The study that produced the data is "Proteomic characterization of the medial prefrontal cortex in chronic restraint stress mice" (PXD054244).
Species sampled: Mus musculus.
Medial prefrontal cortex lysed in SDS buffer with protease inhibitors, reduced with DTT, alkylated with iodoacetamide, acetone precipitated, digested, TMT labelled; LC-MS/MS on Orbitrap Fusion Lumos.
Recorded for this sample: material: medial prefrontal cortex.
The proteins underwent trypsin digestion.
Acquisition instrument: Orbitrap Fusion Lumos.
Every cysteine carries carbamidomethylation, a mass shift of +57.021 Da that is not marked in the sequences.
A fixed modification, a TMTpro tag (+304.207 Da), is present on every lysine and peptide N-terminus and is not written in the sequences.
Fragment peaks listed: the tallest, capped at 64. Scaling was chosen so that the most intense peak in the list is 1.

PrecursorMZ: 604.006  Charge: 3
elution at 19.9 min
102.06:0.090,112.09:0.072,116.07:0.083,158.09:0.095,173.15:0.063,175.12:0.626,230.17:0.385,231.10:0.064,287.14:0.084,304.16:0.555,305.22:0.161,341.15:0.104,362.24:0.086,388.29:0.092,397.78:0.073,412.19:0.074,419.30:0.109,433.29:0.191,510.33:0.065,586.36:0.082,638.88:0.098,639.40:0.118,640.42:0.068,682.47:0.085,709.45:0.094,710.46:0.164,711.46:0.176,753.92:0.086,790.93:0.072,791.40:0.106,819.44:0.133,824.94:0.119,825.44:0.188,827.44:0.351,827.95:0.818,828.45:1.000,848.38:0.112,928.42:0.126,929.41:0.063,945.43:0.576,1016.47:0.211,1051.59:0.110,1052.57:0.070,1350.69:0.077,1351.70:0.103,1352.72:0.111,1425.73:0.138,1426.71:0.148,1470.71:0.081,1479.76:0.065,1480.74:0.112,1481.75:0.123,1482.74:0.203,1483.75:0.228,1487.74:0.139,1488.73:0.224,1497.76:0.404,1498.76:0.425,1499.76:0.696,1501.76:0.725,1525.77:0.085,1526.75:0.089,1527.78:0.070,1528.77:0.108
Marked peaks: 102.06 (imm E) | 112.09 (imm R-NH3) | 158.09 (y1-NH3) | 175.12 (y1) | 287.14 (y2-NH3) | 304.16 (y2) | 305.22 (cleaved tag) | 341.15 (int PGGE) | 362.24 (b1) | 397.78 (b2 2+) | 412.19 (int PGGEA) | 433.29 (b3 2+) | 510.33 (b5 2+) | 638.88 (b8 2+) | 753.92 (b10 2+) | 848.38 (y8) | 928.42 (y9-NH3) | 945.43 (y9) | 1016.47 (y10)
What it could be: {"GKAPGGEATEER": "firm"}
Modified residues: only the fixed ones | Bonds covered: 8 of 11 | Neutral mass: 1808.996 Da